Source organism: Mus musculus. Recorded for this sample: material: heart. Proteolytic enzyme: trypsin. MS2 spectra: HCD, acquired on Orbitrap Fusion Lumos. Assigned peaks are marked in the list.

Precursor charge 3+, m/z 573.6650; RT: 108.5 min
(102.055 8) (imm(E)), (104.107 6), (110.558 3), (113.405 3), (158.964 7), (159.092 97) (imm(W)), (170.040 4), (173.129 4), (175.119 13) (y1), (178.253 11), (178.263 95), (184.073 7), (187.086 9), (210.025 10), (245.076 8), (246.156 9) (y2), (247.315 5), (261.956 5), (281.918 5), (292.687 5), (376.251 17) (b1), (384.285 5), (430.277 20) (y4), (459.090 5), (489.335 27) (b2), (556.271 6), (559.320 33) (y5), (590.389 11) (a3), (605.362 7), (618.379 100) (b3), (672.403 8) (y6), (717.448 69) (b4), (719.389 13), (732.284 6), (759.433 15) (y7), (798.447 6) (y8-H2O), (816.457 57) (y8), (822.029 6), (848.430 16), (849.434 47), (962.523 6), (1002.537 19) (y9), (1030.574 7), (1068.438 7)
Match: (tmtpro)-ALEVWGSLEALAR (confidence 99%)
Modifications: a TMTpro tag on the N-terminus; Formula: C72[13C]7H128N18[15N]2O22; Calculated mass: 1717.9688 Da; Cleavages seen: 11 of 12; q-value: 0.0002; Protein match: Proton-coupled zinc antiporter SLC30A9, mitochondrial (Slc30a9, Q5IRJ6); Protein positions: 176-188; Organism: Mus musculus